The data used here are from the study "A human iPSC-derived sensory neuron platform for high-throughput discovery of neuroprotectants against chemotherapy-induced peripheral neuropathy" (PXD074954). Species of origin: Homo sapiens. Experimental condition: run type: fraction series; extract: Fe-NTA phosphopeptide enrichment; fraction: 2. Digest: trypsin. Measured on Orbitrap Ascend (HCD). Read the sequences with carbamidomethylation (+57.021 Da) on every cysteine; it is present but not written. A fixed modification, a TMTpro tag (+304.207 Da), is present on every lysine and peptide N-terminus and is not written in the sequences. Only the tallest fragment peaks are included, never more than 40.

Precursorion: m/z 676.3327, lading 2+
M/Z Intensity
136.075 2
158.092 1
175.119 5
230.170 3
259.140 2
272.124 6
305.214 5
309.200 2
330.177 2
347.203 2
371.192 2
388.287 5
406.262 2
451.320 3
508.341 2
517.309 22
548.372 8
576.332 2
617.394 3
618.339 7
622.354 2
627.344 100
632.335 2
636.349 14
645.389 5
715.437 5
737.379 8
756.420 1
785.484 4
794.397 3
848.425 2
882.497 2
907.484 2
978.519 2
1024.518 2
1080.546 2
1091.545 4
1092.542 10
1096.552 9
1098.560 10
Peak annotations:
ion	m/z
y1 +R	175.12
y3 +AT	347.20
y5 +GL	517.31
y6 +D	632.34
b1 +T	406.26
y1-17	158.09
y2-17	259.14
y3-17	330.18
y8-98	848.43
b3-98	622.35
b4-98	737.38
b5-98	794.40
b6-98	907.48
b7-98	978.52
parent-98^2+	627.34
intact tag	305.21
Likeliest peptide: TFS(ph)DGLATR (near certain, 98%)
Modified residues: phosphorylation on S3 | Chemical formula: C49[13C]7H92N13[15N]2O21P | Calculated mass: 1350.6505 Da | Intensity explained: 59% | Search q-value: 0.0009 | Source protein: Pleckstrin homology-like domain family B member 1 (PHLDB1, Q86UU1) | Position in protein: 428-436 | Stretches of unproven order: F2-S3, G5-L6, A7-T8